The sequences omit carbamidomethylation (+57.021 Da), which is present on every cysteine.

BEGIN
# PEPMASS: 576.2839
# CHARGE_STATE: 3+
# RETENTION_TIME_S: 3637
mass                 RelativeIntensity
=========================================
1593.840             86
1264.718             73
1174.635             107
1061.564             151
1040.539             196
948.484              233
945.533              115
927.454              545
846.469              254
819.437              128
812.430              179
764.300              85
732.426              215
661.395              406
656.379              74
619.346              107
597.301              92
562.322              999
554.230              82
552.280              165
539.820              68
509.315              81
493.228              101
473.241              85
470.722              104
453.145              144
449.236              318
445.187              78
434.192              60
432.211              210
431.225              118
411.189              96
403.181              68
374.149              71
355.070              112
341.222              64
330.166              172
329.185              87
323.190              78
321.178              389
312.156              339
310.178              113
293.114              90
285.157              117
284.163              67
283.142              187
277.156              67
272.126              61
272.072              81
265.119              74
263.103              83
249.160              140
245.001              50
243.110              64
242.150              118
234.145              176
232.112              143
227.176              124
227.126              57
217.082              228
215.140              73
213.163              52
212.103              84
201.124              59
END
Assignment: DTLYECVNAVLQSSK (near certain)
Mods: only the fixed ones; Formula: C73H119N19O27S; Theoretical neutral mass: 1725.8244 Da; Matched intensity: 54%; Backbone bonds with an ion: 11 of 14; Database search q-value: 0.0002; Protein match: Large ribosomal subunit protein uL1 (Rpl10a, A0A3G1T175); Observed mass: 1725.830 Da; Residues the ladder does not order: D1-T2, E5-C6, S14-K15
Peak assignments: 215.140 int(TL) | 217.082 b2 | 234.145 y2 | 242.150 int(LQ) | 249.160 int(LY-CO) | 265.119 int(YE-CO) | 277.156 int(LY) | 285.157 int(VNA) | 293.114 int(YE) | 312.156 b3-H2O | 321.178 y3 | 330.166 b3 | 374.149 int(CVN) | 431.225 y4-H2O | 432.211 y4-NH3 | 445.187 int(CVNA) | 449.236 y4 | 453.145 int(YEC) | 493.228 b4 | 562.322 y5 | 661.395 y6 | 732.426 y7 | 764.300 b6-H2O | 846.469 y8 | 945.533 y9

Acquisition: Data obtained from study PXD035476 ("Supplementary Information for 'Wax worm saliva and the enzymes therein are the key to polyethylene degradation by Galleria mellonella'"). The sample comes from Galleria mellonella. The sample: material: saliva; time: larva; medium: beeswax. The peptides result from digestion with trypsin. Mass spectrometer: Q Exactive HF.